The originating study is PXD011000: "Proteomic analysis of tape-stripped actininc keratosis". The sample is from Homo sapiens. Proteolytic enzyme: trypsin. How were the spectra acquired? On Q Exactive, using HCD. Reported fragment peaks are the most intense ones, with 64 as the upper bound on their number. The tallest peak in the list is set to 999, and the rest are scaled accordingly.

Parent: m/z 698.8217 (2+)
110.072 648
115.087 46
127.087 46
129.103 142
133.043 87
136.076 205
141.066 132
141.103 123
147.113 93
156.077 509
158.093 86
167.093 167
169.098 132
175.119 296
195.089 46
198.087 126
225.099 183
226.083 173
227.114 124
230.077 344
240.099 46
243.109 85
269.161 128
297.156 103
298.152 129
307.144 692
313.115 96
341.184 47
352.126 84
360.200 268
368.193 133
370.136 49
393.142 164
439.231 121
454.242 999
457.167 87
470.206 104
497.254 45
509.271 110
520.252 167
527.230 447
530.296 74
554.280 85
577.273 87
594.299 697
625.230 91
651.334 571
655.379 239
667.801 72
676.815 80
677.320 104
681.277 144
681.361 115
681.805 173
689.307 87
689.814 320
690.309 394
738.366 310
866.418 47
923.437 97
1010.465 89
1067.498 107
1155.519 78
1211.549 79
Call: (cam)-QGSGSGQSPGHGQR - 0.60
Peak annotations: 175.119 -> y1, 360.200 -> y3, 497.254 -> y4, 554.280 -> y5, 651.334 -> y6, 738.366 -> y7, 866.418 -> y8, 923.437 -> y9, 1010.465 -> y10, 1067.498 -> y11, 1211.549 -> y13, 243.109 -> b2, 225.099 -> b2-H2O, 226.083 -> b2-NH3, 313.115 -> b3-NH3, 370.136 -> b4-NH3, 457.167 -> b5-NH3, 158.093 -> a1, 689.814 -> parent-H2O²⁺, 690.309 -> parent-NH3²⁺, 110.072 -> immonium H